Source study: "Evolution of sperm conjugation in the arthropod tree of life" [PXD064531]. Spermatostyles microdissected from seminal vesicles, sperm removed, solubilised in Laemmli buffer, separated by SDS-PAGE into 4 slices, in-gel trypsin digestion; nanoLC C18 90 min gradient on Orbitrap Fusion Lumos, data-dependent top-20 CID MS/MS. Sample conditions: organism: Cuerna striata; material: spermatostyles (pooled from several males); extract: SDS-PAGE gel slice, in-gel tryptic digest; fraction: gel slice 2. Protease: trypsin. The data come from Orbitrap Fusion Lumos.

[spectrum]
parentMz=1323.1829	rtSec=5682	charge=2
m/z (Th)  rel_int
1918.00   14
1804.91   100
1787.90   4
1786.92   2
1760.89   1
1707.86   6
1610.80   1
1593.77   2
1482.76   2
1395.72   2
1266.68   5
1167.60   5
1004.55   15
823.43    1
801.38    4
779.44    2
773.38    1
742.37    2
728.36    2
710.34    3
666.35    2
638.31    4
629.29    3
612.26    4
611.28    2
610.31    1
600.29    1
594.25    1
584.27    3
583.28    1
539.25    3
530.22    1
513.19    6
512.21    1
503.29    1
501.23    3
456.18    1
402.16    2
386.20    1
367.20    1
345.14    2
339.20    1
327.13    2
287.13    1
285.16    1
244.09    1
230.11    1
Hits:
  QDTQGVVLPPQSEVYPQLYINTR (prob. 0.99)
Modified residues: none
Matched intensity: 92%
Bonds covered: 16 of 22
Ions assigned:
1804.91	y15
1004.55	y8
1918.00	y16
513.19	b5-NH3
1707.86	y14
1266.68	y10
1167.60	y9
1787.90	y15-NH3
612.26	b6-NH3
638.31	PPQSEV internal
539.25	PPQSE internal
629.29	b6
710.34	b7-H2O
611.28	b6-H2O
1482.76	y12
1786.92	y15-H2O
666.35	y5
402.16	DTQG internal
327.13	b3-H2O
728.36	b7
1593.77	y13-NH3
779.44	y6
1395.72	y11
345.14	b3
823.43	b8-H2O
244.09	b2
1610.80	y13
503.29	y4
285.16	QGV internal
230.11	TQ internal
530.22	b5
339.20	PQL internal
287.13	TQG internal
386.20	TQGV internal
456.18	b4-NH3
512.21	b5-H2O